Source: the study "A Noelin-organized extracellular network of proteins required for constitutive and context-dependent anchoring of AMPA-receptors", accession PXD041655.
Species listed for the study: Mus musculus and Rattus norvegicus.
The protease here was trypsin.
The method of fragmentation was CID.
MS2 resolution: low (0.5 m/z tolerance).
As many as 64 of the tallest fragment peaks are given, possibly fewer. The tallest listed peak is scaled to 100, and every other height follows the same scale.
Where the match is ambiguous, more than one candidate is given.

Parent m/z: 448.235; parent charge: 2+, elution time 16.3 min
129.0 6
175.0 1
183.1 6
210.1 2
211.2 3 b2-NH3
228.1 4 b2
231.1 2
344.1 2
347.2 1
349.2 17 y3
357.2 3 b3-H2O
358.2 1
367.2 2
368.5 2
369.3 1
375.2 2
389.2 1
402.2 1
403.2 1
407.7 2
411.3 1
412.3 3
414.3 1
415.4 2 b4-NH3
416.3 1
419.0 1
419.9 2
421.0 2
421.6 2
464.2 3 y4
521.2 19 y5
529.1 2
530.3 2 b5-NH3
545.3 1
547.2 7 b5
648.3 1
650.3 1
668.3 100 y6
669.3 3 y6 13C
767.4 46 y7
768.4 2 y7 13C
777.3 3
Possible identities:
  KVFGDSSR	99%
Elemental formula: C38H62N12O13; Theoretical neutral mass: 894.4559 Da; Explained intensity: 79%; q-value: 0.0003; Protein's organism: Mus musculus; Precursor neutral mass: 894.455 Da; Stretches of unproven order: S6-R8